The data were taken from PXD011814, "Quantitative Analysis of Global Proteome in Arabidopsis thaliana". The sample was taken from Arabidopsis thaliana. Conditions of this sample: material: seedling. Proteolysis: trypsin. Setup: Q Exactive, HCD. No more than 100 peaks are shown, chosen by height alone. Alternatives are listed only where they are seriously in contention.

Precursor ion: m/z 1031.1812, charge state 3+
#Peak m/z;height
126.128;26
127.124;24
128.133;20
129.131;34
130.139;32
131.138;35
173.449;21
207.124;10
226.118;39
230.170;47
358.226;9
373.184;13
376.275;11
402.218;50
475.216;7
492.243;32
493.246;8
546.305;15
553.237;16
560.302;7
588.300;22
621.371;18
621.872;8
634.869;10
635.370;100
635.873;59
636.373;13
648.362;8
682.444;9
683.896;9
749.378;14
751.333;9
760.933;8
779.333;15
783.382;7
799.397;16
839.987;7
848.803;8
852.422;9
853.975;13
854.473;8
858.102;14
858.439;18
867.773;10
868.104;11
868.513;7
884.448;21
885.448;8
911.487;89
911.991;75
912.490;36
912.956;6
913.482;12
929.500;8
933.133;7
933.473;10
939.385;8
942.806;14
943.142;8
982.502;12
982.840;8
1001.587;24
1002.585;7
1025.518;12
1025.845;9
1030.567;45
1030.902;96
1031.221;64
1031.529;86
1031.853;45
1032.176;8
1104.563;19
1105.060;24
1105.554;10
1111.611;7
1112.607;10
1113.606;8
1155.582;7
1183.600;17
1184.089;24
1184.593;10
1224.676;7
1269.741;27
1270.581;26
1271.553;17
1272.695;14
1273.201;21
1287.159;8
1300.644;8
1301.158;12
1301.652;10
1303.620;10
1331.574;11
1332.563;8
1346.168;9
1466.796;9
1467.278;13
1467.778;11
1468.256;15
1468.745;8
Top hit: (+229.16)-GDWPNIK(+229.16)PPGWDPSSDTGPHPQFT
Confidence: 99%
Modified residues: a TMT 6/10/11-plex tag on the N-terminus and a TMT 6/10/11-plex tag on K7 | Precursor mass error: -0.8 ppm | Bonds covered: 12 of 23 | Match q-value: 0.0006 | Precursor neutral mass: 3090.522 Da | Stretches of unproven order: G1-D2, P4-N5, I6-K7, P9-G10, P13-D16, P19-H20, P21-T24
Fragment matches: 126.128 (tag reporter), 127.124 (tag reporter), 128.133 (tag reporter), 129.131 (tag reporter), 130.139 (tag reporter), 131.138 (tag reporter), 230.170 (whole tag), 402.218 (b(2)), 475.216 (y(4)-17), 492.243 (y(4)), 493.246 (y(4) isotope), 553.237 (internal PPGWD), 560.302 (a(3)), 588.300 (b(3)), 635.370 (b(7)^2+), 635.873 (b(7)^2+ isotope), 636.373 (b(7)^2+ 2nd isotope), 682.444 (internal PNIK(+229.16)), 683.896 (b(8)^2+), 760.933 (b(10)^2+), 783.382 (y(7)), 799.397 (b(5)), 853.975 (b(11)^2+), 854.473 (b(11)^2+ isotope), 911.487 (b(12)^2+), 911.991 (b(12)^2+ isotope), 912.490 (b(12)^2+ 2nd isotope), 1025.518 (parent-17^3+), 1025.845 (parent-17^3+ isotope), 1104.563 (b(16)^2+), 1105.060 (b(16)^2+ isotope), 1105.554 (b(16)^2+ 2nd isotope), 1183.600 (b(18)^2+), 1269.741 (b(7)), 1270.581 (y(12)), 1300.644 (b(20)^2+)